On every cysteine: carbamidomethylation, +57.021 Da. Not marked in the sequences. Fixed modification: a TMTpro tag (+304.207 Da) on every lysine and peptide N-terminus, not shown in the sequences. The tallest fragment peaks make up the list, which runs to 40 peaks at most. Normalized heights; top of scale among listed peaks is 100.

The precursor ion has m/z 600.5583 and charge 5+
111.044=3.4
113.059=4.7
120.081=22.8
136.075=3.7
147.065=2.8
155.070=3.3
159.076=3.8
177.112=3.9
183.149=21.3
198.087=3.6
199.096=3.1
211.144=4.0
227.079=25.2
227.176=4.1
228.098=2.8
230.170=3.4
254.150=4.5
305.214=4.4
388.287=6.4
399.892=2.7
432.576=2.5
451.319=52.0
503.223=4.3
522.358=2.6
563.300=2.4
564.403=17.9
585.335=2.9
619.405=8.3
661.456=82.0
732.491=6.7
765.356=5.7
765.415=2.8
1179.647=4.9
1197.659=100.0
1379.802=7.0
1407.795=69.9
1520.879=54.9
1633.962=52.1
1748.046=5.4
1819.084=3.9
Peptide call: EESDKPIILLASGTGFAPIK
Estimated probability: 99%
Chemical formula: C119[13C]21H231N25[15N]6O39 | Calculated mass: 2997.7572 Da | Mass error: -0.7 ppm | Intensity explained: 83% | Measured neutral mass: 2997.755 Da | Stretches of unproven order: E1-E2, S3-D4, P6-I7, L10-F16
Assigned peaks: immonium F (120.08) | int(AS) (159.08) | int(PI-CO) (183.15) | int(PI) (211.14) | int(II) (227.18) | whole tag (305.21) | y1 (451.32) | b2 (563.30) | y2 (564.40) | y3 (661.46) | y4 (732.49) | b4 (765.36) | b5-H2O (1179.65) | b5 (1197.66) | a7 (1379.80) | b7 (1407.80) | b8 (1520.88) | b9 (1633.96)

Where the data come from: Digestion of the proteins employed trypsin. Instrument for these spectra: Orbitrap Exploris 480. Processing: isotope clusters collapsed and converted to charge 1; other peaks left as measured.